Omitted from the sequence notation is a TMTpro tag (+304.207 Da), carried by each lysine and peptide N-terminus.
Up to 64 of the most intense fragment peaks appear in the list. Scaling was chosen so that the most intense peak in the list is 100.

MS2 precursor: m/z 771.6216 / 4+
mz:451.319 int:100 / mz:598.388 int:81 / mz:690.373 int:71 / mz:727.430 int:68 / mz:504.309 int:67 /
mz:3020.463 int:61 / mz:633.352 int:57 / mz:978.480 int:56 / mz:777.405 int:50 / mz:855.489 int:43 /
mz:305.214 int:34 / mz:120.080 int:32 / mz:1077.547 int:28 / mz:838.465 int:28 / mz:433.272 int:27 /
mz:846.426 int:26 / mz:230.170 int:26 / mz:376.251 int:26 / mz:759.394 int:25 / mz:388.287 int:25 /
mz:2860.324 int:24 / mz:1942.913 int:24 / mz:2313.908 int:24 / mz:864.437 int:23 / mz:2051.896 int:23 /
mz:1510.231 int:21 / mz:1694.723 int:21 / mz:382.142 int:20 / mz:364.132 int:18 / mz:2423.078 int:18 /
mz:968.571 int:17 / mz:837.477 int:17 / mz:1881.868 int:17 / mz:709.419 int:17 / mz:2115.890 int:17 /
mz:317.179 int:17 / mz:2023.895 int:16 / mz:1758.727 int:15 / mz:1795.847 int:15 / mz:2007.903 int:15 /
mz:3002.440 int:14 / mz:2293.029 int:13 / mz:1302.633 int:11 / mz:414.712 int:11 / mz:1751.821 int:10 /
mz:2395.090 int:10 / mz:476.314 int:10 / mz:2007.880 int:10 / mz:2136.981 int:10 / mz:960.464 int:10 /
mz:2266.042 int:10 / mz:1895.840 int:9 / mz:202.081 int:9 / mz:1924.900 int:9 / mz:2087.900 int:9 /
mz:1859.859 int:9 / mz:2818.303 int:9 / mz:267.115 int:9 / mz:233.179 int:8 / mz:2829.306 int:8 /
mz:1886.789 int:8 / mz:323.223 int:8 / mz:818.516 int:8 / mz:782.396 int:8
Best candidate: AGAEGSSNVFSM(+15.99)FDQTQIQEFK with a calcium ion in place of two protons (+37.947 Da); the site is not settled (prob. 90%)
Identified fragments: 451.319 [y1] | 598.388 [y2] | 727.430 [y3] | 855.489 [y4] | 968.571 [y5] | 1859.859 [y12] | 376.251 [b1] | 433.272 [b2] | 504.309 [b3] | 633.352 [b4] | 690.373 [b5] | 777.405 [b6] | 864.437 [b7] | 978.480 [b8] | 1077.547 [b9] | 1758.727 [b14] | 1886.789 [b15] | 2115.890 [b17] | 709.419 [y3-H2O] | 837.477 [y4-H2O] | 838.465 [y4-NH3] | 1795.847 [y12-CH4SO] | 1942.913 [y13-CH4SO] | 759.394 [b6-H2O] | 846.426 [b7-H2O] | 960.464 [b8-H2O] | 1694.723 [b14-CH4SO] | 2051.896 [b17-CH4SO] | 2293.029 [b19-CH4SO] | 476.314 [a3] | 2087.900 [a17] | 202.081 [int(SN)] | 364.132 [int(FSM(+15.99)-H2O)] | 382.142 [int(FSM(+15.99))] | 120.080 [F immonium] | 305.214 [cleaved tag]

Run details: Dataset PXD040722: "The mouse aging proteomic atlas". Taxonomy: Mus musculus. Recorded for this sample: strain: C57BL/6J; genotype: wild type; mixed in run: ages 6, 15, 24 and 30 months. Proteins were subjected to digestion with trypsin. Run on Orbitrap Fusion Lumos.